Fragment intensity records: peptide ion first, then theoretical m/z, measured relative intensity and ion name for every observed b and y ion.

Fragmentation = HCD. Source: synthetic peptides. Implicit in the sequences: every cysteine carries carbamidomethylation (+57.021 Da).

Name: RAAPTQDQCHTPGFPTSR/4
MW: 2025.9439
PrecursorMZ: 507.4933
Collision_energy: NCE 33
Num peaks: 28
175.119 16 y1
228.146 4 b2
230.629 51 y4++
262.151 8 y2
299.183 57 b3
304.164 8 y5++
363.199 33 y3
370.688 2 b7++
381.201 3 y7++
460.251 100 y4
497.283 15 b5
500.254 2 y9++
583.262 14 b10++
607.320 8 y5
633.786 31 b11++
664.341 8 y6
682.312 2 b12++
701.812 25 y12++
710.823 31 b13++
740.369 10 b7
761.394 35 y7
784.357 2 b14++
862.442 7 y8
868.427 7 b8
999.501 2 y9
1028.458 5 b9
1159.531 2 y10
1165.517 2 b10

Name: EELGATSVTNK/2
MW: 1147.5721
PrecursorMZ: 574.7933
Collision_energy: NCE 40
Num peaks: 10
147.113 93 y1
259.092 100 b2
261.156 55 y2
362.203 88 y3
461.272 23 y4
548.304 27 y5
649.352 47 y6
720.389 24 y7
777.410 81 y8
890.494 24 y9

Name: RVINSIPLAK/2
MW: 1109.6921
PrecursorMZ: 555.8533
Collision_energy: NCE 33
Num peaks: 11
147.113 100 y1
218.150 21 y2
285.672 3 b5++
331.234 3 y3
342.214 4 b6++
390.740 2 b7++
428.287 25 y4
483.304 2 b4
570.336 17 b5
683.420 48 b6
893.557 16 b8

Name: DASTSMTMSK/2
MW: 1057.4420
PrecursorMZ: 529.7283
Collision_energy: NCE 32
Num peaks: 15
147.113 9 y1
187.071 74 b2
234.145 28 y2
274.103 13 b3
342.656 1 y6++
365.185 23 y3
393.180 2 y7++
436.696 1 y8++
466.233 35 y4
597.273 27 y5
684.305 88 y6
694.271 1 b7
785.353 55 y7
872.385 100 y8
943.422 1 y9

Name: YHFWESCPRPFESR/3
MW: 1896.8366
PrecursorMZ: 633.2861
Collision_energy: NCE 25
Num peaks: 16
175.119 1 y1
262.151 5 y2
301.130 37 b2
444.738 1 y7++
448.198 12 b3
524.753 1 y8++
568.269 7 y9++
632.272 1 b9++
634.277 1 b4
635.315 1 y5
725.830 35 y11++
763.320 1 b5
799.364 100 y12++
818.854 4 b12++
862.370 1 b13++
867.894 1 y13++